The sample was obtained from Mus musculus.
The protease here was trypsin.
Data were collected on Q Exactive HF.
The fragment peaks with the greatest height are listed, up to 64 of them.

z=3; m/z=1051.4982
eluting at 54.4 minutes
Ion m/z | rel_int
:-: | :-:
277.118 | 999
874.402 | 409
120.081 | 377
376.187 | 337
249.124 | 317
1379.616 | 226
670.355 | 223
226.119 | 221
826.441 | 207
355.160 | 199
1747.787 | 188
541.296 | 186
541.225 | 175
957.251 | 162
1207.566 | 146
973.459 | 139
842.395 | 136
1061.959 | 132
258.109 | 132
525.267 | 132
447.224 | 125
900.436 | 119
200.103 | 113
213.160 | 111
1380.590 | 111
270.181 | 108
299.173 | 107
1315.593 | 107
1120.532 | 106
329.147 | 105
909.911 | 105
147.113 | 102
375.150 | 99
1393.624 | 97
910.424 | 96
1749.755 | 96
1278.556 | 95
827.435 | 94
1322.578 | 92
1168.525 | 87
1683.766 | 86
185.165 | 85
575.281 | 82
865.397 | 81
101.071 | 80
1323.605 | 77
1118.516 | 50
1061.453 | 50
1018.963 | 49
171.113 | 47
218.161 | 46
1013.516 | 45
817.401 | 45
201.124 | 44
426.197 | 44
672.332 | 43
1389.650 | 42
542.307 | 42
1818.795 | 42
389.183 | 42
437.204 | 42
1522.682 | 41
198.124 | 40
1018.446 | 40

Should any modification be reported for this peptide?
Yes: oxidation on M21.

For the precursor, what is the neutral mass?
M = (m/z − 1.00728) × 3 = 3151.473 Da.

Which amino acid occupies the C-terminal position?
Lysine (K).

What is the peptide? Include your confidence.
FEVAQELTLSSEAPQEADSFM[+15.9949]GVESGHIK, 99%

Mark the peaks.
101.071 (Q immonium) | 120.081 (F immonium) | 147.113 (y1) | 171.113 (int VA) | 198.124 (int PQ-CO) | 200.103 (int AQ) | 201.124 (int LS) | 226.119 (int PQ) | 249.124 (a2) | 258.109 (int QE) | 277.118 (b2) | 299.173 (int VAQ) | 329.147 (int AQE) | 355.160 (int PQE) | 375.150 (int SSEA) | 376.187 (b3) | 426.197 (int EAPQ) | 447.224 (b4) | 541.225 (int PQEAD) | 575.281 (b5) | 670.355 (y6) | 817.401 (b7) | 826.441 (y8) | 842.395 (y16-CH4SO^2) | 865.397 (y16-H2O^2) | 874.402 (y16^2) | 900.436 (b8-H2O) | 909.911 (y17^2) | 973.459 (y9) | 1013.516 (b9-H2O) | 1061.453 (y20^2) | 1120.532 (y10) | 1168.525 (y22^2) | 1207.566 (y11) | 1393.624 (y13) | 1522.682 (y14) | 1747.787 (y16)

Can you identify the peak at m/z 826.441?
That's y8 at m/z 826.441, in other words the last 8 residues (GVESGHIK), charge 1+.

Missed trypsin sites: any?
Zero.

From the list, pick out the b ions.
b2, b3, b4, b5 and b7.

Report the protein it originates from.
Microtubule-associated protein 2 (Map2, P20357), residues 1078 to 1106.